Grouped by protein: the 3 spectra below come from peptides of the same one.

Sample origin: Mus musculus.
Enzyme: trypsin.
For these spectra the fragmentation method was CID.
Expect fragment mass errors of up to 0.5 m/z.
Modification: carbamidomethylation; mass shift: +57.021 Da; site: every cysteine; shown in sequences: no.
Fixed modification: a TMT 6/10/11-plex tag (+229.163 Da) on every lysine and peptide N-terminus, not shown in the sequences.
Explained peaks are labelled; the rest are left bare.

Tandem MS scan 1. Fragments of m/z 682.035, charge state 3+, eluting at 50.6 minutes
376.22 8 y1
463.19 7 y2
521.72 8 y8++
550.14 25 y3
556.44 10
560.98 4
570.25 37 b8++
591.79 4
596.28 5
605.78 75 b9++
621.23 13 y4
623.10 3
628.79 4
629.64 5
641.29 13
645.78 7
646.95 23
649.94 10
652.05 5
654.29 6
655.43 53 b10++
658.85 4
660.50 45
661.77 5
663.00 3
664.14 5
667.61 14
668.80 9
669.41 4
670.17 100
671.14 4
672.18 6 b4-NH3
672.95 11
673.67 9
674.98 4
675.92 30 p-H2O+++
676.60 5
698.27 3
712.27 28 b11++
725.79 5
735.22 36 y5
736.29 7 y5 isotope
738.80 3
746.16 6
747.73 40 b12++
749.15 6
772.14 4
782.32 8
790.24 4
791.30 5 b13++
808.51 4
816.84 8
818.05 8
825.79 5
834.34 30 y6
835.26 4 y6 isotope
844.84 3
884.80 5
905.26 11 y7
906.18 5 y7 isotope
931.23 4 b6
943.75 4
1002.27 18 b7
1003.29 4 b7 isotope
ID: AMEQELAHAVNASSK
Estimated probability: 0.99

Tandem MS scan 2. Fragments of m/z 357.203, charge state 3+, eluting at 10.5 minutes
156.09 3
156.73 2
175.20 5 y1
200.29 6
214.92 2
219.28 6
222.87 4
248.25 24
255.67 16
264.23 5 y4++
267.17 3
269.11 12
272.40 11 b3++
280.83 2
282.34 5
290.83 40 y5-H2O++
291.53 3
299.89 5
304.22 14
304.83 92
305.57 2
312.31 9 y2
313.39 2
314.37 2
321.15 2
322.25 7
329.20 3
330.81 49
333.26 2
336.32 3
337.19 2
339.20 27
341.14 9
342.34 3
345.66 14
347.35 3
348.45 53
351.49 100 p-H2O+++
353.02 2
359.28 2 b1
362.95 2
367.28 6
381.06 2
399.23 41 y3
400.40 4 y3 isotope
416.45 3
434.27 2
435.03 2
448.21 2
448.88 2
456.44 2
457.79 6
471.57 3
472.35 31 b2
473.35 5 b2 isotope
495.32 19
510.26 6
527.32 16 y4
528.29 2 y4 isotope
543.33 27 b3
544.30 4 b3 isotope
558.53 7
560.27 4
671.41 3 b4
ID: EIAQSHR
Estimated probability: 0.99

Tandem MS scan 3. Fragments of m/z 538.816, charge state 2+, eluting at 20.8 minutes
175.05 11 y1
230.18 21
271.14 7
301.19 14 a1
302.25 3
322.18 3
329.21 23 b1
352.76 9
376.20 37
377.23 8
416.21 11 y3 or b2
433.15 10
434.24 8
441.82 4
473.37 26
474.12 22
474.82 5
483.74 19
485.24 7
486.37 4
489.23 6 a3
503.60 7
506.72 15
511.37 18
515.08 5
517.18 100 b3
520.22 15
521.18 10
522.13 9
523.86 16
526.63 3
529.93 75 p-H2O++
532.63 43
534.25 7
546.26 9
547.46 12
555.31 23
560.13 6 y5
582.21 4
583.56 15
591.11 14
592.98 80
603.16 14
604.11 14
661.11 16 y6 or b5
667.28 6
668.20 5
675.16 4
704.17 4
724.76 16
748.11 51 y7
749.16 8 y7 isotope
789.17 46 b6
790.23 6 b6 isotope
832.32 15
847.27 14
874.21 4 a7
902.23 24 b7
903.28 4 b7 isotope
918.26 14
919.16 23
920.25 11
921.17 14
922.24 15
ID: VSTSGQIR
Estimated probability: 0.99

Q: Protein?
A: Diacylglycerol kinase delta (Dgkd, E9PUQ8).

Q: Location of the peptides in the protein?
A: VSTSGQIR (43-50), EIAQSHR (999-1005), AMEQELAHAVNASSK (1006-1020).

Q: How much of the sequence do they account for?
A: They account for 30 of the protein's 1220 residues (2%).